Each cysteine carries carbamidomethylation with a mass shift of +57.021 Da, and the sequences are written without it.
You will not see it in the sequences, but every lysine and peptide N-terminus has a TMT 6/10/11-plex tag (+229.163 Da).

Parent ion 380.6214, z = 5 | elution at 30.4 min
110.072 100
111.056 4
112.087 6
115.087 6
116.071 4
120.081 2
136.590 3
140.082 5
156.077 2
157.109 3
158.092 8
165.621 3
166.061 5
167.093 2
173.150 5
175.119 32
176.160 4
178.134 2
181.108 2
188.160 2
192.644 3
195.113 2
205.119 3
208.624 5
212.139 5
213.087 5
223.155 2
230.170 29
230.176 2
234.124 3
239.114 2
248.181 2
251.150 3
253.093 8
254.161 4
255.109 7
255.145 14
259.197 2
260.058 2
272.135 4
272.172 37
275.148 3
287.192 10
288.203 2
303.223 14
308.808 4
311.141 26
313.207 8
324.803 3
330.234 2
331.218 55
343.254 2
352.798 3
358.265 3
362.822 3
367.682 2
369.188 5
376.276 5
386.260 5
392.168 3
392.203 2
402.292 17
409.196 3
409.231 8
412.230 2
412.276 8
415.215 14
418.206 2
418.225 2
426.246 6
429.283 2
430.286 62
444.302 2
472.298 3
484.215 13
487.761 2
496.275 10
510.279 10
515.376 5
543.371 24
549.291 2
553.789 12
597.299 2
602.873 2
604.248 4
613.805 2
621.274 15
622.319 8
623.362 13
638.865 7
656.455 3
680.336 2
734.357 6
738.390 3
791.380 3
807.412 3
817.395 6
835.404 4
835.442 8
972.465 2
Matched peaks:
  110.07 imm(H)
  112.09 imm(R-NH3)
  136.59 y2^2
  157.11 y1-H2O
  158.09 y1-NH3
  175.12 y1
  205.12 y3^2
  213.09 PD internal
  223.16 IH-CO internal
  230.17 tag ion
  239.11 TH internal
  251.15 IH internal
  253.09 HD internal
  254.16 y2-H2O
  255.15 y2-NH3
  272.14 DR internal
  272.17 y2
  303.22 a1
  331.22 b1
  369.19 DRP internal
  392.20 y3-NH3
  402.29 a2
  409.20 HDR internal
  409.23 y3
  412.28 b2-H2O
  415.22 y10^3
  418.23 y7^2
  426.25 b9^3
  430.29 b2
  484.22 DRPD internal
  487.76 y8-NH3^2
  496.28 y8^2
  510.28 y4
  515.38 a3
  543.37 b3
  553.79 y9^2
  613.81 y10-NH3^2
  622.32 y10^2
  623.36 y5
  638.87 b9^2
  656.46 b4
  738.39 y6
  835.44 y7
Ranked matches:
#1 TVIIHDRPDITHPR (0.99)
Error: +0.9 ppm
Share of listed intensity explained: 72%
Cleavages seen: 13 of 13
From protein: SAFB-like transcription modulator (SLTM, Q9NWH9)
Residues: 855-868
Taxon: Homo sapiens
Order taken from the database: none

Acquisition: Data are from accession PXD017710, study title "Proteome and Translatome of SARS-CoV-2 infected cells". Source species: Homo sapiens. The sample: run type: fraction series; material: cells; fraction: 4. The protease here was trypsin. Acquisition details: instrument Q Exactive HF, fragmentation HCD.